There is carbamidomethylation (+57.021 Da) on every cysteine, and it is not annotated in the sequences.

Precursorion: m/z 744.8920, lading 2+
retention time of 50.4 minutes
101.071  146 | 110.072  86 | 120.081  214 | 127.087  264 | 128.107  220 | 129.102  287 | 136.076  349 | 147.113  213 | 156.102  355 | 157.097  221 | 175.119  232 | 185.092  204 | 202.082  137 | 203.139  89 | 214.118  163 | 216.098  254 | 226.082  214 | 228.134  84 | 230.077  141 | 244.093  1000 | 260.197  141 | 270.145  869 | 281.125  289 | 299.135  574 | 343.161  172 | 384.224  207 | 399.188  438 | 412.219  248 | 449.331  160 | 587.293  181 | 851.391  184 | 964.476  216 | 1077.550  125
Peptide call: PSNLLINTTCDLK [low, 50%]; else PSNLLLNTTCDLK [low, 50%]
Interpreted peaks (top candidate): 129.10 = y1-18, 147.11 = y1, 157.10 = a2, 185.09 = b2, 260.20 = y2, 281.13 = b3-18, 299.14 = b3, 384.22 = a4, 412.22 = b4, 851.39 = y7, 964.48 = y8

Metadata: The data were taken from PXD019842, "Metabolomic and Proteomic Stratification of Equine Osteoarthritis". In terms of species, the sample is from Equus caballus. The sample: material: synovial fluid; extract: ProteoMiner depleted. Proteolysis: trypsin. Instrument: Q Exactive.